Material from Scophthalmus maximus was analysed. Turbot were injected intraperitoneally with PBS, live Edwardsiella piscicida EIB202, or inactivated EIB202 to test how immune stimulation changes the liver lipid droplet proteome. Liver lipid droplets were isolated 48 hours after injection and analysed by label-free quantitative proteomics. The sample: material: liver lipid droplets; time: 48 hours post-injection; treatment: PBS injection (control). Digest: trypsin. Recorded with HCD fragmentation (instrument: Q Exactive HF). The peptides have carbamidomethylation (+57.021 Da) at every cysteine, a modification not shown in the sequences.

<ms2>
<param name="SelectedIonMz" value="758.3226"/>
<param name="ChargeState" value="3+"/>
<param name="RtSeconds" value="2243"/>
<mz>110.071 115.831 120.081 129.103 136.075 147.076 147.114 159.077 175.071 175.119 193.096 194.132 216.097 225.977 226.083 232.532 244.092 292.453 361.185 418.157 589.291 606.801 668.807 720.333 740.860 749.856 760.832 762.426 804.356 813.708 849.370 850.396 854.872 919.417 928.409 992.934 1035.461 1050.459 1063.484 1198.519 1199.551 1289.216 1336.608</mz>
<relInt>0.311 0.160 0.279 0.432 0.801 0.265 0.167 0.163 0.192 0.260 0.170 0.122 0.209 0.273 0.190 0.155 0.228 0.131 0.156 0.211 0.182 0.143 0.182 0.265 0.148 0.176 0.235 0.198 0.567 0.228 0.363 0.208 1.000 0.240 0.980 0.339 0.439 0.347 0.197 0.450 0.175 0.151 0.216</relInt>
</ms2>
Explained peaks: y1 at 175.119; y3 at 361.185; y5 at 589.291; y6 at 720.333; y7 at 849.370; y8 at 1035.461; y9 at 1198.519; y12++ at 760.832; y13++ at 804.356; y14++ at 854.872; y15++ at 928.409; y16++ at 992.934; b2 at 175.071; b4 at 418.157; a2 at 147.076; internal-NE-CO at 216.097; internal-NE-H2O at 226.083; internal-NE at 244.092; imm H at 110.071; imm F at 120.081; imm Y at 136.075
Hits:
1) SSNEFTSGQHYWEMEVGER (prob. 99%)
Theoretical neutral mass: 2271.9491 Da | Error: -1.4 ppm | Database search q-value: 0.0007 | Peptide ends: one end was not made by the enzyme